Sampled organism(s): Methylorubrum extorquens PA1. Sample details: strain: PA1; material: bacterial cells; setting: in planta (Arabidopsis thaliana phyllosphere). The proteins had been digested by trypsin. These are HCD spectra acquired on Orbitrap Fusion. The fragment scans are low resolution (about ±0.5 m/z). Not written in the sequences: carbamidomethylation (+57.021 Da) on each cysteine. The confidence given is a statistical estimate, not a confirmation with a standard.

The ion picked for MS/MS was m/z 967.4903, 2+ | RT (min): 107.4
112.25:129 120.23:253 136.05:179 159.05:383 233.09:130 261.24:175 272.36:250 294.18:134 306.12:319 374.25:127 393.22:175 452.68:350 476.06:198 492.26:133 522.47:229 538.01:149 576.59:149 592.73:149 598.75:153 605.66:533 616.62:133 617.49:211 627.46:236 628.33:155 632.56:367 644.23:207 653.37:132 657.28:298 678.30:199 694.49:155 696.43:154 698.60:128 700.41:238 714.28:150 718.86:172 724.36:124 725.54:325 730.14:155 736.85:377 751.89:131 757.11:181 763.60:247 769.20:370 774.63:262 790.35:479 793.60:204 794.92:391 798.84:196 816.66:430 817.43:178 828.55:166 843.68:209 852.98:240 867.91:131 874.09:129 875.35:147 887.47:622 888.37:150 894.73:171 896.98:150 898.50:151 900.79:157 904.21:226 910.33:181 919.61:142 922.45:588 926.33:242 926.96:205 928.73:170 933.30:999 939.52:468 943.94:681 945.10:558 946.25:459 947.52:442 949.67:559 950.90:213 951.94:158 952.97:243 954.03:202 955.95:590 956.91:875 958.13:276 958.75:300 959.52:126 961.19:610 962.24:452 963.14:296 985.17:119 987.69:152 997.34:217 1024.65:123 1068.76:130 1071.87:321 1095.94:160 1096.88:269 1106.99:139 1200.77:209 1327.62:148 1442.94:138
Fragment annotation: 294.18 [y2 +FK], 393.22 [y3 +V], 816.66 [y6 +PYY], 887.47 [y7 +A], 1071.87 [y9 +LA], 1200.77 [y10 +E], 1442.94 [y12 +LE], 306.12 [b3 +TGF], 492.26 [b4 +W], 120.23 [immonium F], 136.05 [immonium Y], 888.37 [y7 isotope]
Top hit: TGFWLEELAAPYYVFK (prob. 0.90)
Elemental formula: C97H132N18O24
Monoisotopic mass: 1932.9662 Da
Precursor error: -0.1 ppm
Share of listed intensity explained: 12%
Bonds covered: 8 of 15
Precursor neutral mass: 1932.966 Da
Stretches of unproven order: T1-F3, L5-E6, L8-A9, P11-Y13, F15-K16